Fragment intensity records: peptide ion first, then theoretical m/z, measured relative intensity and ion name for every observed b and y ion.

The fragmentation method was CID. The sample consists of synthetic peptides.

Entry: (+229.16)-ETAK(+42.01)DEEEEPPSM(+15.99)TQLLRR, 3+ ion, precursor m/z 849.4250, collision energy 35
331.220 3 y2+
343.227 2 y5++
351.205 1 b4++
359.213 5 b1+
393.751 3 y6++
408.719 1 b5++
444.304 1 y3+
460.260 5 b2+
467.269 1 y7++
473.240 2 b6++
510.785 2 y8++
531.298 8 b3+
537.761 1 b7++
557.388 2 y4+
559.311 2 y9++
602.283 2 b8++
607.837 71 y10++
672.359 18 y11++
685.447 2 y5+
701.403 21 b4+
736.880 16 y12++
763.857 2 b11++
786.494 5 y6+
801.401 19 y13++
807.373 5 b12++
816.430 97 b5+
865.923 42 y14++
923.436 3 y15++
945.473 27 b6+
995.443 2 b15++
1008.489 2 y16++
1020.562 1 y8+
1044.007 3 y17++
1074.515 23 b7+
1094.531 10 y18++
1108.527 1 b17++
1117.615 2 y9+
1186.578 19 b18++
1203.558 28 b8+
1214.667 2 y10+
1332.600 100 b9+

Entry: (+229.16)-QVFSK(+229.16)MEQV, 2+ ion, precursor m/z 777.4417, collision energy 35
358.229 22 b1+
457.297 16 b2+
524.831 21 b5++
590.352 13 b6++
604.366 10 b3+
654.873 94 b7++
691.398 6 b4+
718.902 100 b8++
863.486 8 y5+
950.518 15 y6+
1048.656 2 b5+
1097.586 25 y7+
1179.696 3 b6+
1196.655 20 y8+
1308.739 4 b7+

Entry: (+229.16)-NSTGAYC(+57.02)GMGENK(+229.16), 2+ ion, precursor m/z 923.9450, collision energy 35
344.213 37 b1+
376.276 35 y1+
431.245 33 b2+
490.319 72 y2+
532.293 32 b3+
589.314 43 b4+
619.361 13 y3+
658.302 3 y10++
660.351 86 b5+
676.383 83 y4+
708.826 2 y11++
752.342 2 y12++
807.423 29 y5+
823.415 77 b6+
864.445 88 y6+
983.445 46 b7+
1024.475 100 y7+
1040.467 35 b8+
1171.507 50 b9+
1187.539 93 y8+
1228.529 15 b10+
1258.576 29 y9+
1315.597 68 y10+
1357.571 57 b11+
1416.645 42 y11+
1471.614 32 b12+
1503.677 39 y12+

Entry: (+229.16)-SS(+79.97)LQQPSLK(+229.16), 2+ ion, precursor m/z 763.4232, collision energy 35
317.202 6 b1+
376.276 17 y1+
484.201 5 b2+
489.360 7 y2+
576.392 4 y3+
597.285 2 b3+
673.445 100 y4+
725.343 25 b4+
801.503 16 y5+
853.402 49 b5+
929.562 16 y6+
1042.646 28 y7+
1150.571 2 b8+
1209.644 2 y8+

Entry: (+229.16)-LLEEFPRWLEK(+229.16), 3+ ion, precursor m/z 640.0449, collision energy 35
343.254 12 b1+
376.276 25 y1+
456.338 10 b2+
505.318 18 y2+
529.321 13 y6++
557.827 23 b7++
585.381 34 b3+
602.856 100 y7++
618.402 27 y3+
650.866 2 b8++
667.377 34 y8++
714.424 59 b4+
731.898 7 y9++
771.930 16 b10++
788.440 22 y10++
804.482 27 y4+
861.492 20 b5+
958.545 2 b6+
960.583 1 y5+